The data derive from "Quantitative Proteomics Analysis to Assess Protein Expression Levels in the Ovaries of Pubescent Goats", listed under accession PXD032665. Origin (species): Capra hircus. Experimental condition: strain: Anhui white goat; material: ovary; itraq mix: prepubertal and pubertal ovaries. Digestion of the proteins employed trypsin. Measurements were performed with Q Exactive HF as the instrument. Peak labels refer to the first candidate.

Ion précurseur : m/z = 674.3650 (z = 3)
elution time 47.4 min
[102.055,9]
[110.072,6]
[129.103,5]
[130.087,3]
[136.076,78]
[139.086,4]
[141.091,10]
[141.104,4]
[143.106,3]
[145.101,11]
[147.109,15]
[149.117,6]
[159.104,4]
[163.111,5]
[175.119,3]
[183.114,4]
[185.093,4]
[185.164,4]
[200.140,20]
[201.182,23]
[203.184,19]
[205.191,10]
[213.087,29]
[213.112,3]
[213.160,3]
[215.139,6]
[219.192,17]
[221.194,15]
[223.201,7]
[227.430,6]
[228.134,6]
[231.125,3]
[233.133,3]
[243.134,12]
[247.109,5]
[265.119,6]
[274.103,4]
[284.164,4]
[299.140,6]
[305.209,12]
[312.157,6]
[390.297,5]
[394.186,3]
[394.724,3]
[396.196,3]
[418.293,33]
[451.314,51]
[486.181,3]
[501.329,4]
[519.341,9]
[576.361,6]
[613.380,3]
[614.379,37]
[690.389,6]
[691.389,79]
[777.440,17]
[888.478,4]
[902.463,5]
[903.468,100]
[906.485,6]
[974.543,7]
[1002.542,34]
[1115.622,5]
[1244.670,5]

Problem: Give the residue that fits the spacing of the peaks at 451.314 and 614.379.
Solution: A difference of 163.065 is observed; it matches tyrosine (Y), residue mass 163.063.

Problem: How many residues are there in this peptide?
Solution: 12 residues in total.

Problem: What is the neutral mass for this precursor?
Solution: 2020.073 Da = 3 × (m/z − 1.00728).

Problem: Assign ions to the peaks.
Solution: y1 +K(+304.21) at 451.314, y2 +Y at 614.379, y3 +Y at 777.440, y4 +E at 906.485, b1 +(+304.21)-L at 418.293, b2 +T at 519.341, b3 +G at 576.361, b4 +D at 691.389, b6 +PD at 903.468, b7 +V at 1002.542, b8 +L at 1115.622, b9 +E at 1244.670, y4-H2O at 888.478, b2-H2O at 501.329, a1 at 390.297, a7 at 974.543, internal-DP-CO at 185.093, internal-VL-CO at 185.164, internal-DP at 213.087, internal-VL at 213.160, internal-LE-CO at 215.139, internal-LE at 243.134, internal-TGD at 274.103, imm(E) at 102.055, imm(Y) at 136.076, intact tag at 305.209

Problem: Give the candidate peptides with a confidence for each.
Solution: (+304.21)-LTGDPDVLEYYK(+304.21) (highly likely, 90%)

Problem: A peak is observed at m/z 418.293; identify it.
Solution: m/z 418.293 is assigned as b1, that is, the first residue (L), charge 1+.

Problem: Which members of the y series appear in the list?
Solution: y1, y2, y3 and y4.

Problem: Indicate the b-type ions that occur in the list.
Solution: b1, b2, b3, b4, b6, b7, b8 and b9.

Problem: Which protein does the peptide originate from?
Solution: GRB2 associated binding protein 1 (GAB1, A0A452FZR2), residues 38 to 49; the same sequence is also encoded elsewhere (other genes: 2).